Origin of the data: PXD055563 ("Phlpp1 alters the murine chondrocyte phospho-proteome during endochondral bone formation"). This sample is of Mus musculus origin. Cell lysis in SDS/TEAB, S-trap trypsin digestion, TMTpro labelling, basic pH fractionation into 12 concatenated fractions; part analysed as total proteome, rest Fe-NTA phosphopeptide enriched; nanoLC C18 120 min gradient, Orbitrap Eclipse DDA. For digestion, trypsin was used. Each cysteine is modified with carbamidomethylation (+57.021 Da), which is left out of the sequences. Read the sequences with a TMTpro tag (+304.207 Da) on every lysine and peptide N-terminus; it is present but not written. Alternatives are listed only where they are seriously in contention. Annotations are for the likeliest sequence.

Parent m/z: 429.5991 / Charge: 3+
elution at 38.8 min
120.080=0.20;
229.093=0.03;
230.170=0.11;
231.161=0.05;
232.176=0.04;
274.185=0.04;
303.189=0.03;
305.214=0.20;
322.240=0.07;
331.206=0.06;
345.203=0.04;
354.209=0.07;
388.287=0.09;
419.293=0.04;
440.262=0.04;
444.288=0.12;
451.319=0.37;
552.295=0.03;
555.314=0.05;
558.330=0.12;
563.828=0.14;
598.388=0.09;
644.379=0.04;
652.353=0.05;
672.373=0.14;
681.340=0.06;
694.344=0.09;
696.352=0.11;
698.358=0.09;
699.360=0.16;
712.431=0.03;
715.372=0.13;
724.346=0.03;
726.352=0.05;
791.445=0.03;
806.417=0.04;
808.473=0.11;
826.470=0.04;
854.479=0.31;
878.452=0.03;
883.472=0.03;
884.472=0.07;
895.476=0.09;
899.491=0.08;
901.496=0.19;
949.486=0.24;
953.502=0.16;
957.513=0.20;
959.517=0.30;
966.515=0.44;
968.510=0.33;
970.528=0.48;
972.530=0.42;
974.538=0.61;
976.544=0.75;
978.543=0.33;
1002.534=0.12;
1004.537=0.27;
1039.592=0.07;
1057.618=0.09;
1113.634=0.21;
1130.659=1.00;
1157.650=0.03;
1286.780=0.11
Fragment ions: 451.319 (y1), 598.388 (y2), 712.431 (y4), 345.203 (b5^2+), 558.330 (b3-17), 672.373 (b5-17), 1286.780 (precursor), 120.080 (imm F), 305.214 (tag ion)
Candidate: GRGGGFK
Assignment confidence: likely, 75%
Next best: RGGGGFK (unlikely, 10%)
Two adjacent residues could be the other way round.
Precursor neutral mass: 1285.775 Da